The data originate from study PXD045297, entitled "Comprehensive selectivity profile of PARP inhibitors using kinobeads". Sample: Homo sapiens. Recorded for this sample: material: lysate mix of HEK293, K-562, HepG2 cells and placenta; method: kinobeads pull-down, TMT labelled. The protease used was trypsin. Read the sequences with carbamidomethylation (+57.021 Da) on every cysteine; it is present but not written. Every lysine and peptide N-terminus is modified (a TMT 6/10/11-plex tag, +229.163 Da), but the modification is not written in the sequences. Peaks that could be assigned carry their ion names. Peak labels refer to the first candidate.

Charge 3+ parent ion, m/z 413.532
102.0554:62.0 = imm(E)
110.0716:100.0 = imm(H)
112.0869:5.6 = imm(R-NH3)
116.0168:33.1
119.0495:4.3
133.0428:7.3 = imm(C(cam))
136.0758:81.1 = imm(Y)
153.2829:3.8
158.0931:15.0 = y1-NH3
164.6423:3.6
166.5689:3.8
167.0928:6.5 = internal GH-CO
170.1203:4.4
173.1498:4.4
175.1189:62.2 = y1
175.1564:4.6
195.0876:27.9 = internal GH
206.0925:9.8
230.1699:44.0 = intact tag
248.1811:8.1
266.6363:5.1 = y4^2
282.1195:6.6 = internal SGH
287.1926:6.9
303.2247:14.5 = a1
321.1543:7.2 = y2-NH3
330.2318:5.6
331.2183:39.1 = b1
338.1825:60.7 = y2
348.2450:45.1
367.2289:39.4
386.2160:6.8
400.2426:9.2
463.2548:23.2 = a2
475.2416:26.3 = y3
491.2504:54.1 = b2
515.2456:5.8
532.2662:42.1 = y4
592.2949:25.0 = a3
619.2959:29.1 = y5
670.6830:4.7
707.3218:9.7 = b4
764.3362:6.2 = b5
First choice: TCESGHYR 0.99
Bonds covered: 7 of 7
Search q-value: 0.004
Species: Homo sapiens
Neutral mass: 1237.574 Da